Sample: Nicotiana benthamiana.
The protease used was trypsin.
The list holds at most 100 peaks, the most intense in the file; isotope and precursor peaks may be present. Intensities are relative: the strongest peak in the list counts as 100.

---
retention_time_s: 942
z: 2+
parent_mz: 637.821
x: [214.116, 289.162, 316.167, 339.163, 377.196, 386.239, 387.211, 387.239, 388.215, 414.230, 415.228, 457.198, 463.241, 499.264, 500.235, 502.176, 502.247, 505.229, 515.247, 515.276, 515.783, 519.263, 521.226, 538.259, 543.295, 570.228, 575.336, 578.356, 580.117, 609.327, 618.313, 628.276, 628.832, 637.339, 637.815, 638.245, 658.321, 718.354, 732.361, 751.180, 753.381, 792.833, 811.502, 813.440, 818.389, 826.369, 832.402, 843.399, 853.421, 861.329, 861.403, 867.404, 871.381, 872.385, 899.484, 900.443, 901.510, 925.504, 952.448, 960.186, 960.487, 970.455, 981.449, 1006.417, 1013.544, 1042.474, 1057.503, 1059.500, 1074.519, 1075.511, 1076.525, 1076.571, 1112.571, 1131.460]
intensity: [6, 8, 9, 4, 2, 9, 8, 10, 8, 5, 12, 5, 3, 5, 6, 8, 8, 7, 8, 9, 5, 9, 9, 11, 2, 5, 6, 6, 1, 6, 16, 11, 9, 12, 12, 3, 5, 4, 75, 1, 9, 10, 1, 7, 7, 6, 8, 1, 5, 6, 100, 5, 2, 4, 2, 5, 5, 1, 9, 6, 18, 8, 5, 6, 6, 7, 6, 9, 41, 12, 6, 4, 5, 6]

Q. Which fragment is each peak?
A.
- y2, 289.162
- y4, 505.229
- y5, 618.313
- y6, 732.361
- y7, 861.403
- y8, 960.487
- y9, 1074.519
- b4, 414.230
- y7-H2O, 843.399
- y9-NH3, 1057.503
- b7-NH3, 753.381
- a4, 386.239
- precursor²⁺, 637.815
- int NV, 214.116

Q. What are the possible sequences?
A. SINVENIESNR (almost certain, 99%)

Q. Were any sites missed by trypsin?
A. No, none.

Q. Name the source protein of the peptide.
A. Fructose-bisphosphate aldolase (LOC104245697, A0A1U7YCG5, Nicotiana sylvestris), residues 42 to 52 (not unique: other genes encoding it, 1).